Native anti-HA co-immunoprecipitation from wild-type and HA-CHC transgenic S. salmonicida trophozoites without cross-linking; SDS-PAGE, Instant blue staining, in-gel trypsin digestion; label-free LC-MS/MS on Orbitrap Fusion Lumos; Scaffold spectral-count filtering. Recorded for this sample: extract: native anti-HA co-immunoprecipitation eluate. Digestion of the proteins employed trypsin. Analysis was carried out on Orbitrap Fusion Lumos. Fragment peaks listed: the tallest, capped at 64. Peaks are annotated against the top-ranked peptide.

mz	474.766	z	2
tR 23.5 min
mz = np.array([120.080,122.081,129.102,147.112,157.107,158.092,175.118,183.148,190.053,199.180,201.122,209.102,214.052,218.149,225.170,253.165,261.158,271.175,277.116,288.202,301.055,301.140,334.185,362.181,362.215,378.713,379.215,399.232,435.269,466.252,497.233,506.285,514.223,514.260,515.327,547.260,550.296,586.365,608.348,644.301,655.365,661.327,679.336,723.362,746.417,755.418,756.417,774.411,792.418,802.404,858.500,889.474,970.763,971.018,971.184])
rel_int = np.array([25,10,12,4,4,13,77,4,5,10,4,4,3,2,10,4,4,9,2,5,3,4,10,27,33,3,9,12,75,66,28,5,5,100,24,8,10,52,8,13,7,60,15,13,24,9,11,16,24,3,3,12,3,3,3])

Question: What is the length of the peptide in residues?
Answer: Residue count: 7.

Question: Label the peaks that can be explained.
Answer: 175.118 = y1 | 288.202 = y2 | 435.269 = y3 | 550.296 = y4 | 679.336 = y5 | 792.418 = y6 | 399.232 = b3 | 514.260 = b4 | 661.327 = b5 | 774.411 = b6 | 157.107 = y1-H2O | 158.092 = y1-NH3 | 271.175 = y2-NH3 | 253.165 = b2-NH3 | 497.233 = b4-NH3 | 644.301 = b5-NH3 | 746.417 = a6 | 466.252 = prec-NH3 2+ | 261.158 = int(FI) | 120.080 = imm(F)

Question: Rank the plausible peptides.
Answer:
#1 RLEDFIR (99%)

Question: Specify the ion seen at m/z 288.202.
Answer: m/z 288.202 is assigned as y2, that is, the last 2 residues (IR), charge 1+.

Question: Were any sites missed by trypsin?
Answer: Yes: after R1 (1 in all).

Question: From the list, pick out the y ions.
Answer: y1, y2, y3, y4, y5 and y6.